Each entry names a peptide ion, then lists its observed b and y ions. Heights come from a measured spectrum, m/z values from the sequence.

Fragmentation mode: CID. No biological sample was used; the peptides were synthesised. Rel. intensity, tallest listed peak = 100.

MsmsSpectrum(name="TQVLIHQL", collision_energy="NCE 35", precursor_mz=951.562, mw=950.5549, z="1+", m_z=np.array([329.18, 397.22, 442.27, 510.30, 555.35, 623.39, 692.41, 722.46, 820.47, 850.51]), abundance=np.array([4, 51, 10, 13, 11, 12, 61, 13, 100, 1]), ann=["b(3)+", "y(3)+", "b(4)+", "y(4)+", "b(5)+", "y(5)+", "b(6)+", "y(6)+", "b(7)+", "y(7)+"])

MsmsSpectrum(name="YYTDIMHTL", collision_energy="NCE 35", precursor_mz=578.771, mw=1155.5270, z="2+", m_z=np.array([233.15, 251.13, 327.13, 365.18, 370.21, 415.71, 428.18, 497.24, 501.25, 513.22, 543.21, 614.33, 656.29, 729.36, 787.33, 830.41, 924.39, 993.47, 1025.44]), abundance=np.array([4, 1, 32, 1, 10, 2, 10, 4, 30, 45, 11, 11, 15, 15, 4, 100, 5, 4, 4]), ann=["y(2)+", "y(4)++", "b(2)+", "y(6)++", "y(3)+", "y(7)++", "b(3)+", "y(8)++", "y(4)+", "b(8)++", "b(4)+", "y(5)+", "b(5)+", "y(6)+", "b(6)+", "y(7)+", "b(7)+", "y(8)+", "b(8)+"])

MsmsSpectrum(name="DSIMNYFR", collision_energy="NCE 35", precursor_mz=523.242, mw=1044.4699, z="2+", m_z=np.array([175.12, 203.07, 300.15, 316.15, 322.19, 365.67, 422.21, 447.19, 465.73, 485.25, 561.23, 599.29, 724.30, 730.33, 843.42, 871.37, 930.45]), abundance=np.array([9, 5, 1, 19, 19, 3, 35, 12, 4, 17, 4, 51, 6, 100, 17, 5, 1]), ann=["y(1)+", "b(2)+", "y(4)++", "b(3)+", "y(2)+", "y(5)++", "y(6)++", "b(4)+", "y(7)++", "y(3)+", "b(5)+", "y(4)+", "b(6)+", "y(5)+", "y(6)+", "b(7)+", "y(7)+"])

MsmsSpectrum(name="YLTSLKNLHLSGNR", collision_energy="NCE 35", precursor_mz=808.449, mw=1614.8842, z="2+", m_z=np.array([277.15, 289.16, 346.18, 378.20, 410.73, 433.22, 455.75, 465.23, 467.27, 519.79, 546.30, 576.34, 578.32, 592.35, 619.85, 635.86, 664.37, 670.38, 683.36, 706.41, 721.39, 726.92, 796.44, 820.46, 910.49, 933.54, 1038.58, 1070.60, 1151.66, 1183.68, 1238.70, 1270.72, 1327.74, 1339.74, 1441.78, 1452.83]), abundance=np.array([6, 1, 11, 4, 1, 27, 1, 4, 1, 8, 31, 7, 9, 1, 18, 1, 1, 58, 61, 4, 2, 11, 37, 5, 100, 15, 68, 17, 13, 23, 11, 6, 1, 12, 5, 1]), ann=["b(2)+", "y(2)+", "y(3)+", "b(3)+", "b(7)++", "y(4)+", "y(8)++", "b(4)+", "b(8)++", "y(9)++", "y(5)+", "y(10)++", "b(5)+", "b(10)++", "y(11)++", "b(11)++", "b(12)++", "y(12)++", "y(6)+", "b(6)+", "b(13)++", "y(13)++", "y(7)+", "b(7)+", "y(8)+", "b(8)+", "y(9)+", "b(9)+", "y(10)+", "b(10)+", "y(11)+", "b(11)+", "b(12)+", "y(12)+", "b(13)+", "y(13)+"])

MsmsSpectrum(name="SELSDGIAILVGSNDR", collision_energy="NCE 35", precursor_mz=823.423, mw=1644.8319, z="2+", m_z=np.array([290.15, 330.17, 404.19, 417.20, 437.24, 491.22, 529.30, 532.22, 548.24, 589.25, 615.33, 647.31, 658.84, 702.33, 715.39, 760.39, 773.37, 779.91, 873.48, 886.45, 944.52, 999.54, 1057.60, 1098.60, 1114.62, 1155.63, 1229.65, 1242.66, 1316.68, 1356.70, 1429.76, 1471.73]), abundance=np.array([1, 3, 6, 1, 1, 25, 1, 5, 100, 2, 1, 52, 5, 20, 7, 75, 18, 1, 31, 32, 58, 25, 4, 45, 14, 15, 5, 5, 5, 1, 1, 2]), ann=["y(2)+", "b(3)+", "y(3)+", "b(4)+", "y(8)++", "y(4)+", "y(10)++", "b(5)+", "y(5)+", "b(6)+", "y(12)++", "y(6)+", "y(13)++", "b(7)+", "y(14)++", "y(7)+", "b(8)+", "y(15)++", "y(8)+", "b(9)+", "y(9)+", "b(10)+", "y(10)+", "b(11)+", "y(11)+", "b(12)+", "y(12)+", "b(13)+", "y(13)+", "b(14)+", "y(14)+", "b(15)+"])

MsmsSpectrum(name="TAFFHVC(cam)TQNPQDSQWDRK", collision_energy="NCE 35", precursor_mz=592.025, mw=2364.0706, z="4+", m_z=np.array([173.09, 202.11, 302.65, 302.66, 303.21, 312.15, 320.16, 354.84, 387.19, 410.21, 418.24, 425.20, 432.20, 467.72, 467.89, 546.75, 554.91, 580.28, 604.29, 604.32, 637.30, 652.30, 682.65, 701.33, 703.36, 732.38, 740.33, 751.85, 755.35, 773.84, 817.36, 819.41, 831.87, 863.39, 881.39, 881.40, 934.44, 949.93, 964.43, 974.43, 1023.47, 1031.94, 1062.50, 1092.49, 1159.55, 1206.54, 1401.65, 1633.71]), abundance=np.array([1, 1, 1, 1, 1, 1, 1, 1, 1, 1, 1, 1, 1, 1, 1, 1, 1, 4, 1, 1, 2, 1, 3, 1, 1, 100, 1, 1, 5, 1, 1, 1, 1, 1, 1, 1, 1, 1, 1, 1, 1, 1, 1, 1, 1, 1, 1, 1]), ann=["b(2)+", "y(4)+++", "b(5)++", "y(4)++", "y(2)+", "y(7)+++", "b(3)+", "y(8)+++", "y(9)+++", "y(6)++", "y(3)+", "y(10)+++", "b(7)++", "y(7)++", "y(11)+++", "b(9)++", "y(13)+++", "y(9)++", "b(5)+", "y(4)+", "y(10)++", "b(11)++", "y(16)+++", "y(11)++", "b(6)+", "y(5)+", "b(18)+++", "y(12)++", "y(18)+++", "b(13)++", "b(14)++", "y(6)+", "y(13)++", "b(7)+", "b(15)++", "y(14)++", "y(7)+", "y(15)++", "b(8)+", "b(16)++", "y(16)++", "b(17)++", "y(8)+", "b(9)+", "y(9)+", "b(10)+", "y(11)+", "b(14)+"])

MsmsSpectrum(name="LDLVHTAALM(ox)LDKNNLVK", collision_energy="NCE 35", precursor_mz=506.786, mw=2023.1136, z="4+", m_z=np.array([147.11, 180.14, 229.12, 237.16, 239.15, 246.18, 289.67, 294.18, 315.19, 340.19, 342.20, 358.23, 359.27, 364.20, 375.71, 401.90, 411.23, 415.74, 425.58, 441.27, 449.26, 467.77, 472.28, 473.31, 479.93, 482.94, 517.94, 528.62, 541.29, 555.96, 578.33, 587.35, 593.65, 602.34, 637.86, 655.34, 673.38, 679.38, 715.45, 719.39, 723.90, 750.41, 792.43, 821.45, 830.47, 833.44, 841.97, 889.98, 898.51, 934.54, 939.51, 943.56, 956.02, 1081.57, 1194.66, 1203.68]), abundance=np.array([1, 1, 11, 1, 1, 1, 1, 1, 1, 1, 1, 1, 1, 1, 1, 1, 1, 2, 1, 1, 1, 1, 1, 1, 1, 2, 1, 4, 1, 8, 4, 1, 54, 1, 100, 1, 3, 1, 1, 1, 5, 1, 3, 1, 1, 1, 1, 1, 1, 1, 1, 1, 1, 1, 1, 1]), ann=["y(1)+", "y(3)++", "b(2)+", "y(4)++", "y(6)+++", "y(2)+", "b(5)++", "y(5)++", "y(8)+++", "b(6)++", "b(3)+", "y(6)++", "y(3)+", "y(9)+++", "b(7)++", "y(10)+++", "b(8)++", "y(7)++", "y(11)+++", "b(4)+", "y(12)+++", "b(9)++", "y(8)++", "y(4)+", "b(13)+++", "y(13)+++", "b(14)+++", "y(14)+++", "b(10)++", "b(15)+++", "b(5)+", "y(5)+", "b(16)+++", "y(10)++", "y(11)++", "b(12)++", "y(12)++", "b(6)+", "y(6)+", "b(13)++", "y(13)++", "b(7)+", "y(14)++", "b(8)+", "y(7)+", "b(15)++", "y(15)++", "b(16)++", "y(16)++", "b(9)+", "b(17)++", "y(8)+", "y(17)++", "b(10)+", "b(11)+", "y(10)+"])

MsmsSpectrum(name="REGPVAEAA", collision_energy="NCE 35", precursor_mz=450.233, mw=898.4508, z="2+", m_z=np.array([161.09, 220.62, 270.15, 286.15, 290.13, 305.67, 343.17, 361.17, 370.19, 405.71, 440.23, 460.24, 539.29, 557.29, 610.33, 614.31, 739.37, 810.41]), abundance=np.array([7, 1, 1, 1, 3, 1, 1, 6, 12, 100, 1, 1, 9, 1, 9, 1, 26, 4]), ann=["y(2)+", "b(4)++", "b(5)++", "b(2)+", "y(3)+", "b(6)++", "b(3)+", "y(4)+", "b(7)++", "b(8)++", "b(4)+", "y(5)+", "b(5)+", "y(6)+", "b(6)+", "y(7)+", "b(7)+", "b(8)+"])

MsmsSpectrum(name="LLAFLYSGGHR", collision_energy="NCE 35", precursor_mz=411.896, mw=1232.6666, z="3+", m_z=np.array([156.59, 175.12, 185.10, 213.61, 227.18, 257.13, 298.21, 312.18, 338.66, 369.20, 395.20, 426.22, 445.28, 468.74, 504.26, 513.25, 530.28, 558.36, 560.80, 676.32, 721.43, 789.40, 808.46, 865.48, 936.47]), abundance=np.array([1, 1, 1, 1, 11, 1, 1, 1, 1, 1, 3, 1, 1, 7, 100, 1, 1, 1, 5, 1, 1, 1, 1, 1, 1]), ann=["y(2)++", "y(1)+", "y(3)++", "y(4)++", "b(2)+", "y(5)++", "b(3)+", "y(2)+", "y(6)++", "y(3)+", "y(7)++", "y(4)+", "b(4)+", "y(8)++", "y(9)++", "y(5)+", "b(10)++", "b(5)+", "y(10)++", "y(6)+", "b(6)+", "y(7)+", "b(7)+", "b(8)+", "y(8)+"])

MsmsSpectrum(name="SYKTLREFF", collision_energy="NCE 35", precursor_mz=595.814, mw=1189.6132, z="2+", m_z=np.array([166.09, 251.10, 297.17, 313.15, 356.19, 375.22, 379.20, 439.74, 442.20, 470.77, 480.25, 513.27, 552.30, 598.30, 711.38, 749.43, 812.43, 878.47, 940.53, 1025.54]), abundance=np.array([1, 5, 1, 7, 1, 2, 7, 7, 1, 81, 10, 40, 13, 1, 30, 7, 100, 13, 23, 6]), ann=["y(1)+", "b(2)+", "b(5)++", "y(2)+", "y(5)++", "b(6)++", "b(3)+", "b(7)++", "y(3)+", "y(7)++", "b(4)+", "b(8)++", "y(8)++", "y(4)+", "y(5)+", "b(6)+", "y(6)+", "b(7)+", "y(7)+", "b(8)+"])

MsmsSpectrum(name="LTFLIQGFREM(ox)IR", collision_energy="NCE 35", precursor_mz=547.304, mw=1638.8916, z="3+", m_z=np.array([175.12, 215.14, 218.12, 282.64, 288.20, 360.69, 362.21, 434.23, 435.24, 462.74, 475.29, 526.77, 538.82, 564.28, 583.31, 588.38, 603.34, 639.85, 676.86, 713.39, 716.43, 720.38, 733.40, 763.91, 773.46, 867.45, 920.52, 924.47, 1076.63]), abundance=np.array([1, 7, 1, 1, 1, 2, 2, 2, 1, 6, 4, 12, 11, 1, 23, 2, 1, 18, 1, 100, 2, 1, 1, 12, 1, 1, 1, 1, 1]), ann=["y(1)+", "b(2)+", "y(3)++", "y(4)++", "y(2)+", "y(5)++", "b(3)+", "y(6)++", "y(3)+", "y(7)++", "b(4)+", "y(8)++", "b(9)++", "y(4)+", "y(9)++", "b(5)+", "b(10)++", "y(10)++", "b(11)++", "y(11)++", "b(6)+", "y(5)+", "b(12)++", "y(12)++", "b(7)+", "y(6)+", "b(8)+", "y(7)+", "b(9)+"])

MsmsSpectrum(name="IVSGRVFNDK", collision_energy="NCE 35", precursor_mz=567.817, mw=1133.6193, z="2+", m_z=np.array([213.16, 257.16, 262.14, 300.19, 357.21, 376.18, 380.23, 389.71, 418.22, 437.25, 461.74, 511.27, 513.31, 523.25, 612.38, 622.32, 759.45, 778.42, 835.44, 873.49, 922.47, 988.52, 1021.54]), abundance=np.array([14, 1, 8, 2, 1, 11, 1, 1, 3, 1, 59, 47, 7, 9, 6, 6, 16, 2, 8, 15, 100, 38, 6]), ann=["b(2)+", "b(5)++", "y(2)+", "b(3)+", "b(4)+", "y(3)+", "b(7)++", "y(6)++", "y(7)++", "b(8)++", "y(8)++", "y(9)++", "b(5)+", "y(4)+", "b(6)+", "y(5)+", "b(7)+", "y(6)+", "y(7)+", "b(8)+", "y(8)+", "b(9)+", "y(9)+"])

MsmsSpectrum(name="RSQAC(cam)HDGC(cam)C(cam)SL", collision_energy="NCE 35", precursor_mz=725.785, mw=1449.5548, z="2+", m_z=np.array([219.13, 244.14, 372.20, 379.16, 424.65, 428.18, 443.24, 456.69, 536.71, 539.20, 540.19, 596.22, 603.27, 604.22, 616.72, 647.73, 660.24, 711.24, 740.33, 848.30, 855.35, 912.37, 1008.33, 1072.40, 1079.37, 1207.43, 1232.44, 1294.46]), abundance=np.array([1, 3, 12, 25, 1, 9, 17, 16, 31, 10, 4, 19, 72, 12, 80, 4, 56, 19, 58, 39, 100, 23, 25, 23, 10, 2, 1, 2]), ann=["y(2)+", "b(2)+", "b(3)+", "y(3)+", "y(7)++", "b(7)++", "b(4)+", "b(8)++", "b(9)++", "y(4)+", "y(9)++", "y(5)+", "b(5)+", "y(10)++", "b(10)++", "y(11)++", "b(11)++", "y(6)+", "b(6)+", "y(7)+", "b(7)+", "b(8)+", "y(8)+", "b(9)+", "y(9)+", "y(10)+", "b(10)+", "y(11)+"])